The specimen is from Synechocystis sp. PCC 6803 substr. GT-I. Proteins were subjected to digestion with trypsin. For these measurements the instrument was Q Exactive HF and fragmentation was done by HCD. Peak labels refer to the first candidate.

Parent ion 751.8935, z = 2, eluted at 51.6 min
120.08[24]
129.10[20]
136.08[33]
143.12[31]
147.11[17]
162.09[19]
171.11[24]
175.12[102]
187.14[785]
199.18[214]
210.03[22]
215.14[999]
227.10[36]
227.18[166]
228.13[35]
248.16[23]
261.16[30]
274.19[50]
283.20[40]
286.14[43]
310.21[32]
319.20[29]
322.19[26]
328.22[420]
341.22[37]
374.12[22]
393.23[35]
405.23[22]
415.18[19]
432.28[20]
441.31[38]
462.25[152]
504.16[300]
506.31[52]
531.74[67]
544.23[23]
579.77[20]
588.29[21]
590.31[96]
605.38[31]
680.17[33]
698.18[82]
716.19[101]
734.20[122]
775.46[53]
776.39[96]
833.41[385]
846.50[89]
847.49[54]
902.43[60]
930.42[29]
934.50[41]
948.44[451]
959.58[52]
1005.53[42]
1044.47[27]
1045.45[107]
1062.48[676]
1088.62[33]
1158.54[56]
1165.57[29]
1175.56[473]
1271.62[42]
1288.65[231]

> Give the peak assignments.
y1	175.12
a2	187.14
internal II-CO	199.18
b2	215.14
internal II	227.18
internal LN	228.13
y2	274.19
b3-H2O	310.21
b3	328.22
internal ILN	341.22
y3	405.23
b4	441.31
y4	462.25
y9 2+	531.74
y10-NH3 2+	579.77
y10 2+	588.29
y5	590.31
y6	776.39
y7	833.41
y8	948.44
y9-NH3	1045.45
y9	1062.48
y10-NH3	1158.54
y10	1175.56
y11-NH3	1271.62
y11	1288.65

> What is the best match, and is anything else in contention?
TIILNN[Deamidated]GWQGMVR (confidence 0.99)

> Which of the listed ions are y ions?
y1, y2, y3, y4, y5, y6, y7, y8, y9, y10 and y11.

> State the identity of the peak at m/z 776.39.
The peak at m/z 776.39 belongs to y6, i.e. the last 6 residues (WQGMVR), charge 1+.

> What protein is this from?
Acetolactate synthase (ilvG, P73913), residues 488 to 500.